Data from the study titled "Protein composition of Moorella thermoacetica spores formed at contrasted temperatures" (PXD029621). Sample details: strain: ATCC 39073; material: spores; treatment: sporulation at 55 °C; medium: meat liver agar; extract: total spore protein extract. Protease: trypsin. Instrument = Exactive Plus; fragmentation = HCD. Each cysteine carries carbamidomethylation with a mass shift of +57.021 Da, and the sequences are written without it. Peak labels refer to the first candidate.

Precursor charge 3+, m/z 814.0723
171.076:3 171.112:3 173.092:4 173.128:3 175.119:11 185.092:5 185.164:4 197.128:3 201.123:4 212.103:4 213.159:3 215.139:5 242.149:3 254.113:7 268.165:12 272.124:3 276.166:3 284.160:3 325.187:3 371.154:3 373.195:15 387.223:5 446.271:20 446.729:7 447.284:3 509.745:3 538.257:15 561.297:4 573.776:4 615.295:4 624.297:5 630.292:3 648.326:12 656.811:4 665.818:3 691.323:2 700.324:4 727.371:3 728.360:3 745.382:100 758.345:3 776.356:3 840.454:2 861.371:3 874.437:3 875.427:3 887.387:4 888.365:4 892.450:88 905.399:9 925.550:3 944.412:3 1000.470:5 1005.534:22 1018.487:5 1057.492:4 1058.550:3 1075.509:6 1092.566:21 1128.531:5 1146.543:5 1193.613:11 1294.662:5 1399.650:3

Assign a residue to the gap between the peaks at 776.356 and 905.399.
The interval measures 129.043 and matches glutamate (E), residue mass 129.043.

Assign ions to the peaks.
171.11  internal LG
173.09  b2
173.13  internal SI-CO
175.12  y1
185.09  internal PS
197.13  internal TI-H2O
201.12  internal SI
215.14  internal TI
242.15  internal LGA
268.17  b3-H2O
276.17  y2
371.15  internal PSDA
373.20  y7++
387.22  b4
446.27  y4
446.73  y8++
561.30  y5
630.29  b6-H2O
648.33  y6
727.37  y7-H2O
728.36  y7-NH3
745.38  y7
758.35  b8-H2O
776.36  b8
874.44  y8-H2O
875.43  y8-NH3
887.39  b9-H2O
892.45  y8
905.40  b9
1000.47  b10-H2O
1005.53  y9
1018.49  b10
1057.49  b11-H2O
1075.51  b11
1092.57  y10
1128.53  b12-H2O
1146.54  b12
1193.61  y11
1294.66  y12

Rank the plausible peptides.
ATITNM[Oxidation]GAELGATTSIFPSDAVTR (0.99)

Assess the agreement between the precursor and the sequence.
Referenced to the computed m/z of 814.0723, the error is 0.0 ppm.

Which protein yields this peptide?
Aconitase (Moth_1882, Q2RHA7), residues 208 to 231 (shared; other genes: 1).

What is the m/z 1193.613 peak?
You are looking at y11 at m/z 1193.613, which corresponds to the last 11 residues (TSIFPSDAVTR), charge 1+.